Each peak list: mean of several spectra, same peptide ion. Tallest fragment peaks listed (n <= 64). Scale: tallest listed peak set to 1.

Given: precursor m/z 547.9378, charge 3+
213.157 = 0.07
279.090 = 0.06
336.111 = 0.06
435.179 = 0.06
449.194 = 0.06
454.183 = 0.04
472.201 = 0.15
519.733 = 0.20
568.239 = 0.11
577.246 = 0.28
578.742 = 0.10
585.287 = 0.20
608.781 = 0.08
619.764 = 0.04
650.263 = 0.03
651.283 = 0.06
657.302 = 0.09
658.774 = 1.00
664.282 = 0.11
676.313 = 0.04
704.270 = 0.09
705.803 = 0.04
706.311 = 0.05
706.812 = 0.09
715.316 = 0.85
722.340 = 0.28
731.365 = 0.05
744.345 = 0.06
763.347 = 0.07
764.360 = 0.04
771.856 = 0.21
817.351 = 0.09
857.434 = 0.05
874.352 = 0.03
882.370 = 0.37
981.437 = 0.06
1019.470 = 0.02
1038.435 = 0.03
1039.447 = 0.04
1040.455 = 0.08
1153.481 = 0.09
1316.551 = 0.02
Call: VLIYDGVC(+57.02)HLC(+57.02)HR (confidence 99%)
Mods: carbamidomethylation on C8 and carbamidomethylation on C11; Explained intensity: 78%; Cleavages seen: 10 of 12
Annotated peaks: 213.157 b2, 279.090 internal YD, 336.111 internal YDG, 435.179 internal YDGV, 449.194 internal IYDG, 454.183 internal GVC(+57.02)H, 472.201 y3, 519.733 y8^2, 568.239 y9-18^2, 577.246 y9^2, 585.287 y4, 650.263 y10-17^2, 658.774 y10^2, 706.311 y11-18^2, 715.316 y11^2, 722.340 y5, 763.347 y12-17^2, 771.856 y12^2, 882.370 y6, 981.437 y7, 1153.481 y9, 1316.551 y10

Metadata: The analysed material came from Zea mays. Peptide fragmentation: CID.